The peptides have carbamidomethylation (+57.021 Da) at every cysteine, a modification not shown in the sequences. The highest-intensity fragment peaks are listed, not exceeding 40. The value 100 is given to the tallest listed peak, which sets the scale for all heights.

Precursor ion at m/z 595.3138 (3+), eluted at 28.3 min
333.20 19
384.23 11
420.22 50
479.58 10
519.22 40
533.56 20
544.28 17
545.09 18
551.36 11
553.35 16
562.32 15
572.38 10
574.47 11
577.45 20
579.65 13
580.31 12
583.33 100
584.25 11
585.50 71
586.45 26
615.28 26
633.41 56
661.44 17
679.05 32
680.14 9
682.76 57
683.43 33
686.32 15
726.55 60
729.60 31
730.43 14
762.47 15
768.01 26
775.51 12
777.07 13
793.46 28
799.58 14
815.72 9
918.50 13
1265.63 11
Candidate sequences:
* VVDVSDPGGPVTAAVSTGR (confident)
Chemical formula: C75H126N22O28
Calculated monoisotopic mass: 1782.9112 Da
Cleavages seen: 10 of 18
Species: Mycobacterium tuberculosis
Precursor neutral mass: 1782.920 Da
Identified fragments: 585.50 [y(13)++]; 726.55 [b(16)++]; 682.76 [b(15)++]; 633.41 [b(14)++]; 420.22 [y(4)]; 519.22 [y(5)]; 793.46 [y(17)++]; 768.01 [b(17)-H2O++]; 615.28 [b(6)]; 333.20 [y(3)]; 661.44 [y(7)]; 553.35 [b(12)-H2O++]; 762.47 [y(8)]; 686.32 [y(15)++]; 562.32 [b(12)++]; 777.07 [b(17)++]; 1265.63 [b(14)]; 479.58 [y(10)++]; 572.38 [y(6)-H2O]

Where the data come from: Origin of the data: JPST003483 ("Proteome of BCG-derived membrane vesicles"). Species: Mycobacterium tuberculosis variant bovis BCG. Experimental condition: strain: BCG; material: membrane vesicles; extract: SDS-PAGE in-gel tryptic digest. Proteins were proteolysed with trypsin. MS used: LTQ Orbitrap Velos Pro. MS2 resolution: low (0.5 m/z tolerance).